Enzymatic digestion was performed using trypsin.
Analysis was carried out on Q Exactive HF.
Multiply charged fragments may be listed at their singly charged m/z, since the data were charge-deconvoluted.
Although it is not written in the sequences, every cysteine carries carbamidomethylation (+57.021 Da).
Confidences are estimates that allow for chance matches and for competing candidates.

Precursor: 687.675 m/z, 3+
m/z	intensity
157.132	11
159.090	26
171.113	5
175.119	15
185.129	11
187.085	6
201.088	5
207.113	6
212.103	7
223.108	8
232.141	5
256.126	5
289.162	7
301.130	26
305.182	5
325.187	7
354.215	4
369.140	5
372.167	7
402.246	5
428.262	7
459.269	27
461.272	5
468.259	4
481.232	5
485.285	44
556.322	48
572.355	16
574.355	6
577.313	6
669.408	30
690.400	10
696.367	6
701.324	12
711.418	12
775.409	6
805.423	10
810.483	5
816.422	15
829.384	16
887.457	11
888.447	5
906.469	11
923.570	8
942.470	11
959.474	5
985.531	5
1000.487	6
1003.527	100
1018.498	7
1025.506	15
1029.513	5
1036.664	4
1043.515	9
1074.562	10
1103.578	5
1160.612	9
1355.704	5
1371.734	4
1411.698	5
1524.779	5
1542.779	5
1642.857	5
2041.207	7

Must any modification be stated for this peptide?
No, none.

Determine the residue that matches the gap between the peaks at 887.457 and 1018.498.
Between the peaks lies a gap of 131.041, matching methionine (M), for which the residue mass is 131.040.

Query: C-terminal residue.
It is arginine (R).

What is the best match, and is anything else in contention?
SYVDHVQITMAEDIGIGGR (confidence 99%)

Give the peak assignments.
m/z 459.269: y5
m/z 572.355: y6
m/z 829.384: b7
m/z 175.119: y1
m/z 1025.506: b9-H2O
m/z 816.422: y8
m/z 701.324: b6
m/z 942.470: b8
m/z 887.457: y9
m/z 1043.515: b9
m/z 223.108: a2
m/z 1018.498: y10
m/z 289.162: y3
m/z 1000.487: y10-H2O
m/z 232.141: y2
m/z 402.246: y4